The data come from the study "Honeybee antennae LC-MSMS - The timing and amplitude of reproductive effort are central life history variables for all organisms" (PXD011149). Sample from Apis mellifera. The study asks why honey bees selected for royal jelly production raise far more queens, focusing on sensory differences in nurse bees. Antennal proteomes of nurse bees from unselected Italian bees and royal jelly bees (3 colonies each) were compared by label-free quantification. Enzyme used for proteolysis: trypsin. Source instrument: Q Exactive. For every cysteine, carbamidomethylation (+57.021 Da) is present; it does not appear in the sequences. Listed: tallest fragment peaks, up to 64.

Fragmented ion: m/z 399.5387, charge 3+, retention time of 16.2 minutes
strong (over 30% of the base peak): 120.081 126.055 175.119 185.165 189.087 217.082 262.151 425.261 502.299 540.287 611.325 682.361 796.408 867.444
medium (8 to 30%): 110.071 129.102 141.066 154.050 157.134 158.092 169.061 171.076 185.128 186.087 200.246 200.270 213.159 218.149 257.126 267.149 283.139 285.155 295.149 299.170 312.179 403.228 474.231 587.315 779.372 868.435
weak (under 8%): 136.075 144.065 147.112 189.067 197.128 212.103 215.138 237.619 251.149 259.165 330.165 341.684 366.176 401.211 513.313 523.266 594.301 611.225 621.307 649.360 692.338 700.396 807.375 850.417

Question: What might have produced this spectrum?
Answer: SEIANAADLHR
Assignment confidence: firm, 99%

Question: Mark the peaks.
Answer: y1 at 175.12; y2 at 312.18; y3 at 425.26; y4 at 540.29; y5 at 611.33; y6 at 682.36; y6^2 at 341.68; y7 at 796.41; y8 at 867.44; b2 at 217.08; b3 at 330.17; y1-NH3 at 158.09; y2-NH3 at 295.15; y4-NH3 at 523.27; y5-NH3 at 594.30; y7-NH3 at 779.37; y8-NH3 at 850.42; a2 at 189.09; IA-CO internal at 157.13; IA internal at 185.13; AN internal at 186.09; LH internal at 251.15; ANA internal at 257.13; IAN internal at 299.17; DLH internal at 366.18; Imm-H at 110.07

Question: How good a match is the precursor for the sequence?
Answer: m/z calculated: 399.5388. Resulting error: -0.2 ppm.

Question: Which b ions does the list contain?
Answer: b2 and b3.